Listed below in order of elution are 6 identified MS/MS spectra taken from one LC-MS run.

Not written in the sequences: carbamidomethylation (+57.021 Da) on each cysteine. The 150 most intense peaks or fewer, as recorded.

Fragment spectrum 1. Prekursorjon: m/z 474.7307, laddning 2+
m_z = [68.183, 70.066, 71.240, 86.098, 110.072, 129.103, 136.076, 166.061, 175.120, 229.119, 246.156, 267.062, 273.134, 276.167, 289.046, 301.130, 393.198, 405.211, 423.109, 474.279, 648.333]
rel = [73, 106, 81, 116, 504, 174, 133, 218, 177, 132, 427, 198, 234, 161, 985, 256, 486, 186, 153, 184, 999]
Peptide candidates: {"YHKDETR": "98%"}
Peaks accounted for:
175.120	y_1
276.167	y_2
405.211	y_3
648.333	y_5
393.198	y_6(2+)
301.130	b_2
273.134	a_2
110.072	Imm-H
136.076	Imm-Y

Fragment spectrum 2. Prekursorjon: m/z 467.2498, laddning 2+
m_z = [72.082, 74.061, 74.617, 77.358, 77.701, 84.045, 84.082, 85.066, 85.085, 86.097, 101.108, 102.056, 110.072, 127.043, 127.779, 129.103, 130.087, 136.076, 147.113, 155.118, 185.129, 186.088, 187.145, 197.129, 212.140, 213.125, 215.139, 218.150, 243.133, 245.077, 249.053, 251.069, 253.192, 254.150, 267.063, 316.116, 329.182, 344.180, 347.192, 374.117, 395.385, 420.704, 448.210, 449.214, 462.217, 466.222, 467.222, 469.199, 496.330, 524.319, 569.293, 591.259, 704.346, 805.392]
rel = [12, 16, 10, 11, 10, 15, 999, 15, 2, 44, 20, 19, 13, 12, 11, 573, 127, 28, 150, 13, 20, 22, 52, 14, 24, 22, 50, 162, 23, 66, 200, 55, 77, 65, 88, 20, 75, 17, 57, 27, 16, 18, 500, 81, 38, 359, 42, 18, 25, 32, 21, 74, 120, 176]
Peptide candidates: {"KTLEDEAK": "99%"}
Peaks accounted for:
147.113	y_1
218.150	y_2
347.192	y_3
462.217	y_4
591.259	y_5
704.346	y_6
805.392	y_7
129.103	y_1-H2O
130.087	y_1-NH3
329.182	y_3-H2O
212.140	b_2-H2O
213.125	b_2-NH3
569.293	b_5-H2O
101.108	a_1
316.116	DEA internal
344.180	TLE internal
374.117	EDE internal
74.061	Imm-T
84.045	Imm-E-H2O
84.082	Imm-K-NH3
86.097	Imm-L/I
102.056	Imm-E
85.085	Imm-K-NH3 iso1

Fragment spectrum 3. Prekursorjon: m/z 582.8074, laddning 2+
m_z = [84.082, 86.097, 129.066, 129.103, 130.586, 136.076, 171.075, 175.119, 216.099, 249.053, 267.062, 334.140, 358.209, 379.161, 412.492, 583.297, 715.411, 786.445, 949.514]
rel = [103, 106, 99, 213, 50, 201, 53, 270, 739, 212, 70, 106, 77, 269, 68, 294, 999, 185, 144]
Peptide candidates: {"TNYAPSIKDR": "90%"}
Peaks accounted for:
175.119	y_1
715.411	y_6
358.209	y_6(2+)
786.445	y_7
949.514	y_8
216.099	b_2
379.161	b_3
84.082	Imm-K-NH3
86.097	Imm-L/I
136.076	Imm-Y

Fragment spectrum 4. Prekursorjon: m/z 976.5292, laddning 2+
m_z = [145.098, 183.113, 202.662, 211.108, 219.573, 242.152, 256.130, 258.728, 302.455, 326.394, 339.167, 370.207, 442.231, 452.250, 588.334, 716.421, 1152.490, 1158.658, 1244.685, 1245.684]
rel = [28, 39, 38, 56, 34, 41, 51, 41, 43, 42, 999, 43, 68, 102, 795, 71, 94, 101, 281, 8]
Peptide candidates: {"[Gln->pyro-Glu]-QVQLQQSGAELAKPGTSVK": "90%"}
Peaks accounted for:
588.334	y_6
716.421	y_7
1244.685	y_13
211.108	b_2
339.167	b_3
452.250	b_4
183.113	a_2
242.152	QL internal
256.130	PGT internal
370.207	QLQ internal
442.231	PGTSV internal
1245.684	y_13 iso1

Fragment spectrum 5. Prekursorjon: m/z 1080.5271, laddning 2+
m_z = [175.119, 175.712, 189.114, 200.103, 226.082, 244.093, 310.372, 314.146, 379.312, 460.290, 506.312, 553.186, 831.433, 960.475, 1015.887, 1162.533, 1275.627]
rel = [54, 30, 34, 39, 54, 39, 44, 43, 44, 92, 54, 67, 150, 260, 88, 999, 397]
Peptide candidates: {"IAQNESELISDEAQGDTALR": "90%"}
Peaks accounted for:
175.119	y_1
460.290	y_4
831.433	y_8
960.475	y_9
1162.533	y_11
1275.627	y_12
200.103	AQ internal
226.082	NE-H2O internal
244.093	NE internal
314.146	AQN internal

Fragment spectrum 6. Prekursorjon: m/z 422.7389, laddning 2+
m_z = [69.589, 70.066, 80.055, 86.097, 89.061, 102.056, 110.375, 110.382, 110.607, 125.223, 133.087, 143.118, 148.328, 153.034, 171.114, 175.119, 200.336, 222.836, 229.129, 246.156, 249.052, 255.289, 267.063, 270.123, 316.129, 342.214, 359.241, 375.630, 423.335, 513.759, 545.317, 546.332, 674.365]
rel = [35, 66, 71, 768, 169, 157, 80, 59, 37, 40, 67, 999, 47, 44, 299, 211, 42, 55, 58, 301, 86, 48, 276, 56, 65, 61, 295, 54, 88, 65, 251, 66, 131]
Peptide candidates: {"GLEWIAR": "98%"}
Peaks accounted for:
175.119	y_1
246.156	y_2
359.241	y_3
545.317	y_4
674.365	y_5
171.114	b_2
229.129	y_2-NH3
342.214	y_3-NH3
143.118	a_2
316.129	EW internal
86.097	Imm-L/I
102.056	Imm-E

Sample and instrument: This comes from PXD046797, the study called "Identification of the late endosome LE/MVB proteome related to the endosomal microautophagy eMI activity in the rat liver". The sample is from Rattus norvegicus. The protein sample was treated with trypsin for digestion.